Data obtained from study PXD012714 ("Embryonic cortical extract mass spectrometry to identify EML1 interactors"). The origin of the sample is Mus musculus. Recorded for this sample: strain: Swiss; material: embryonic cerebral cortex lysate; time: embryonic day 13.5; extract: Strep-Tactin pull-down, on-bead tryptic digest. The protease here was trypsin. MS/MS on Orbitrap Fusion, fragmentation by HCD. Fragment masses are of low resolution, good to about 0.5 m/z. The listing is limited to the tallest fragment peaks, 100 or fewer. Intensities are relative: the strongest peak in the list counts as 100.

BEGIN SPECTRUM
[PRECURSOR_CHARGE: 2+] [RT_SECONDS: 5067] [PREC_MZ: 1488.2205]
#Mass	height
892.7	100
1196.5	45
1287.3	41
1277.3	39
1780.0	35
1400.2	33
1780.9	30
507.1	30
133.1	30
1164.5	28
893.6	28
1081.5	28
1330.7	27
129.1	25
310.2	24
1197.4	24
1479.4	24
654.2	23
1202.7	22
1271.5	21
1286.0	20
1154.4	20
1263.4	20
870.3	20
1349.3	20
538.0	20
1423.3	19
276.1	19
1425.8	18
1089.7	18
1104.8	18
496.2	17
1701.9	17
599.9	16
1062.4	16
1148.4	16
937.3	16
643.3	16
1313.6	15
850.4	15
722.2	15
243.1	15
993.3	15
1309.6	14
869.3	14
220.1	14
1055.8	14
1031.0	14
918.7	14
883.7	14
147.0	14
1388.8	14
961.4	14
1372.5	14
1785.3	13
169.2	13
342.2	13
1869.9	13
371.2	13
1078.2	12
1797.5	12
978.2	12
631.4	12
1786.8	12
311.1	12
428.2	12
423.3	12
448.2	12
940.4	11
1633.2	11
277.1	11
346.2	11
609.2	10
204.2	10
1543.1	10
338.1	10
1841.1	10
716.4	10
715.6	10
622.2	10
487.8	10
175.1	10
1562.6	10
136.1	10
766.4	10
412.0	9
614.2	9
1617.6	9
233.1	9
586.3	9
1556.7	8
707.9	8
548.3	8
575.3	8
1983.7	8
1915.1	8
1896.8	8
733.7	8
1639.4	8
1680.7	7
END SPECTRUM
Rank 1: YDLDFKSPDDPSRYITPDQLADLYK
Estimated probability: 99%
Other candidates: none
Cleavages seen: 12 of 24
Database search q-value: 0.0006
Species: Mus musculus
Observed mass: 2974.426 Da
Order not shown by the fragments: Y1-D2, L3-D4, K6-S7, P8-D9, P11-T16, P17-D18, Q19-L20, A21-D22
Assigned peaks: 147.0 (y1), 310.2 (y2), 423.3 (y3), 609.2 (y5), 850.4 (y7), 1062.4 (y9), 1780.0 (y15), 1349.3 (y23^2), 507.1 (b4), 654.2 (b5), 869.3 (b7), 1081.5 (b9), 1196.5 (b10), 1277.3 (b22^2), 129.1 (y1-18), 1896.8 (b16-17), 1479.4 (precursor-18^2), 1197.4 (b10+i), 1780.9 (y15+i)